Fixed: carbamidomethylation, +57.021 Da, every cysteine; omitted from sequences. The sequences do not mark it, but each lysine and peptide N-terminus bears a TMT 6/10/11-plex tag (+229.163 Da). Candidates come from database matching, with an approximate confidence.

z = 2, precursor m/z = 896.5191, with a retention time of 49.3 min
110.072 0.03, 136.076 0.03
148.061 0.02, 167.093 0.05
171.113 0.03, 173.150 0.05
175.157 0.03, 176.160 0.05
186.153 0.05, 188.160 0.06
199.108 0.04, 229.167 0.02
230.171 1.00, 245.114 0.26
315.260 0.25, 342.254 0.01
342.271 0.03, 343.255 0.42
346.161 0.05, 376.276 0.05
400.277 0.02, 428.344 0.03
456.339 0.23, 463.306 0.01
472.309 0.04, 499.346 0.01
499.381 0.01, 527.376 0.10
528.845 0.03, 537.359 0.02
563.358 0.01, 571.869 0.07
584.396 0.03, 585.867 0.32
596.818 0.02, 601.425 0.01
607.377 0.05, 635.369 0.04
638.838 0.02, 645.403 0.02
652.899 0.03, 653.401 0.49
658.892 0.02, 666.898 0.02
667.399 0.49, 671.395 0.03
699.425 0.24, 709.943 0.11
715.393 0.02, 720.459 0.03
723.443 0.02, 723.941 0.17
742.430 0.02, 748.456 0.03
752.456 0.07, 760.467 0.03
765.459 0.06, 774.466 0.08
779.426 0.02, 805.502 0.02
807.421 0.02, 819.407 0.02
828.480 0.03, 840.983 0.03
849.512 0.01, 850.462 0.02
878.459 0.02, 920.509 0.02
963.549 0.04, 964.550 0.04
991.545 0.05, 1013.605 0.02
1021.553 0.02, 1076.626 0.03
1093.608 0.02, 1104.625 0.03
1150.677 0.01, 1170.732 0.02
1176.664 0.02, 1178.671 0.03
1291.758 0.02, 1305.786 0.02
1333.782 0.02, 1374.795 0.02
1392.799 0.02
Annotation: 148.061 -> y1 +E | 245.114 -> y2 +P | 346.161 -> y3 +T | 1093.608 -> y7 | 343.255 -> b1 +I | 456.339 -> b2 +L | 527.376 -> b3 +A | 584.396 -> b4 +G | 699.425 -> b5 +D | 528.845 -> b6 2+ +K | 1170.732 -> b7 +N | 585.867 -> b7 2+ | 1333.782 -> b8 +Y | 667.399 -> b8 2+ | 723.941 -> b9 2+ +I | 774.466 -> b10 2+ +T | 658.892 -> b8-NH3 2+ | 765.459 -> b10-H2O 2+ | 315.260 -> a1 | 428.344 -> a2 | 499.381 -> a3 | 171.113 -> internal TP-CO | 199.108 -> internal TP | 472.309 -> internal KN | 635.369 -> internal KNY | 748.456 -> internal KNYI | 136.076 -> imm Y | 230.171 -> whole tag
Proposed sequence: ILAGDKNYITPE - 99%
Modified residues: only the fixed ones
Theoretical neutral mass: 1791.0184 Da
Precursor error: +2.9 ppm
Matched intensity: 65%
Cleavages seen: 11 of 11
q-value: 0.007
Taxon: Mus musculus
Precursor neutral mass: 1791.024 Da
Peptide ends: one end was not made by the enzyme

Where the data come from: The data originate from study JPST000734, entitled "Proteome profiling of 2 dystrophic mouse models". Origin (species): Mus musculus. Conditions of this sample: strain: C57BL/6 background; material: tibialis anterior muscle; health: mixed: healthy and Duchenne muscular dystrophy models; time: 16 weeks of age; multiplexed genotypes: wild type, mdx, mdx52 (3 mice each); fraction: IEF fraction 44. The peptides come from proteins digested with trypsin. Data were collected with HCD fragmentation on Q Exactive.